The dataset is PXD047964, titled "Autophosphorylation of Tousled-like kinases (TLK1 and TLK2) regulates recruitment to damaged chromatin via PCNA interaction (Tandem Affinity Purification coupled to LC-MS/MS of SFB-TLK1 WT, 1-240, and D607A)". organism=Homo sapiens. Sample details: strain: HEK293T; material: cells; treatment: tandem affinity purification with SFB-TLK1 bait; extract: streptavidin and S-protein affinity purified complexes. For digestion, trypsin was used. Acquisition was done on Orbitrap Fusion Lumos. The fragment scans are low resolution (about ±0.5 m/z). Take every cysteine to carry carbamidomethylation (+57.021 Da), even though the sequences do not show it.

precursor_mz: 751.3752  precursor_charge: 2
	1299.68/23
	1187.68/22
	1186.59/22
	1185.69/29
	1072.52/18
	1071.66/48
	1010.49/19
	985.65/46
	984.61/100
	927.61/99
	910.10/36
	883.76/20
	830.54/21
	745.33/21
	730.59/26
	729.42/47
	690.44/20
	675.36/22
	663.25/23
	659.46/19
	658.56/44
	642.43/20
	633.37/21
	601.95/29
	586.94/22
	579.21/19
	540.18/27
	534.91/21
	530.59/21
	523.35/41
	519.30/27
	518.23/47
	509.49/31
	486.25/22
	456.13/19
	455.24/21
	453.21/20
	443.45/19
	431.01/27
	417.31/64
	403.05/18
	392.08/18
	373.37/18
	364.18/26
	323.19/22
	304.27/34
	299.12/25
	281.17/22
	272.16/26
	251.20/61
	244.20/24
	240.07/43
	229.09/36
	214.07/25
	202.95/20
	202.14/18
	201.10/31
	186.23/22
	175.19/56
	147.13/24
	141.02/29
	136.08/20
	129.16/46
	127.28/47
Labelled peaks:
m/z 175.19: y1 or a2
m/z 299.12: b3-H2O
m/z 304.27: y2
m/z 417.31: y3
m/z 518.23: b5
m/z 658.56: y5
m/z 659.46: y5 iso1
m/z 729.42: y6
m/z 730.59: y6 iso1
m/z 830.54: y7
m/z 927.61: y8
m/z 984.61: y9
m/z 985.65: y9 iso1
m/z 1071.66: y10
m/z 1072.52: y10 iso1
m/z 1185.69: y11
m/z 1186.59: y11 iso1
m/z 1299.68: y12
Suggested sequence: AMNNSGPTAQIIER, probability 0.99
Mods: none
Elemental formula: C61H104N20O22S
Calculated monoisotopic mass: 1500.7355 Da
Mass error: +0.2 ppm
Share of listed intensity explained: 39%
Backbone bonds with an ion: 10 of 13
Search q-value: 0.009
Organism: Homo sapiens
Neutral mass: 1500.736 Da
Specificity: one end was not made by the enzyme